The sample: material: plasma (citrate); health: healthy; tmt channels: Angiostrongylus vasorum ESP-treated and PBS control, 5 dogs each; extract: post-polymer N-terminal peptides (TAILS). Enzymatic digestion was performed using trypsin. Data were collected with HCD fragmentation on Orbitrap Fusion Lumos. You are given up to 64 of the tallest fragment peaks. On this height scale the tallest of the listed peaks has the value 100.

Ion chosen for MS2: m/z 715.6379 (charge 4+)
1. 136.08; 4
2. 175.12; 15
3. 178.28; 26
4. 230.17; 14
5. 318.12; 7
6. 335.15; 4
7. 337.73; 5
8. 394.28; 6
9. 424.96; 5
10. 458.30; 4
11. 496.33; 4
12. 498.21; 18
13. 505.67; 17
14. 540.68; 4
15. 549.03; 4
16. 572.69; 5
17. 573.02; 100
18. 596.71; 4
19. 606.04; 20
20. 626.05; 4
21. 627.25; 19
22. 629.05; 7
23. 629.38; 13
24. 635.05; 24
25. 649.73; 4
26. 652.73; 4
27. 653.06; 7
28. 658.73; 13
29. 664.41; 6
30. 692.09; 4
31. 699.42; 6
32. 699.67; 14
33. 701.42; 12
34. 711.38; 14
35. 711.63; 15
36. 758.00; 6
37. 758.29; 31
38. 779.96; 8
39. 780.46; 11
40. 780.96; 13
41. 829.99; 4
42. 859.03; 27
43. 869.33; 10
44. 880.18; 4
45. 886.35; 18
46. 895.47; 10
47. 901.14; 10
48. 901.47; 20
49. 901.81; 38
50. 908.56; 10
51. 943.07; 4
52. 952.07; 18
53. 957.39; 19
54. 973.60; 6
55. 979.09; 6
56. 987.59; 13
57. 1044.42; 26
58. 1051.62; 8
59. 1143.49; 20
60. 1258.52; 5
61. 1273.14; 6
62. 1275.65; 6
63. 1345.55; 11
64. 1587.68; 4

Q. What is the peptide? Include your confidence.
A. [TMT6plex]-SK[TMT6plex]IQK[TMT6plex]LESDVSAQMEYC[Carbamidomethyl]R
Match confidence: confident

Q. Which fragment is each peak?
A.
b9+++ 573.02
y5 758.29
b9++ 859.03
y8 1044.42
b11+++ 635.05
b10+++ 606.04
y9 1143.49
y4 627.25
y7 957.39
y3 498.21
b11++ 952.07
y6 886.35
b7+++ 505.67
y1 175.12
parent-NH3++++ iso1 711.63
cleaved tag 230.17
parent-NH3++++ 711.38
b12++ 987.59
b12+++ 658.73
b13+++ 701.42
y11 1345.55
y6-NH3 869.33
b10++ 908.56
b13++ 1051.62
y2-NH3 318.12
b3++ 394.28
b7++ 758.00
b2++ 337.73
b5+++ 424.96
y10 1258.52
b11-H2O++ 943.07
y2 335.15
b4++ 458.30
y13 1587.68
Y immonium 136.08

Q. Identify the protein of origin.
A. Fibrinogen beta chain (A0A8C0RFP0, Canis lupus), residues 211 to 228 (not unique: other genes encoding it, 2).

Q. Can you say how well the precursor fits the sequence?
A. -0.5 ppm, based on a calculated m/z of 715.6382.

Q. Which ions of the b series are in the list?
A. b2, b3, b4, b5, b7, b9, b10, b11, b12 and b13.

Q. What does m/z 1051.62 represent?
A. The signal at m/z 1051.62 corresponds to b13++, namely the first 13 residues (SKIQKLESDVSAQ), charge 2+.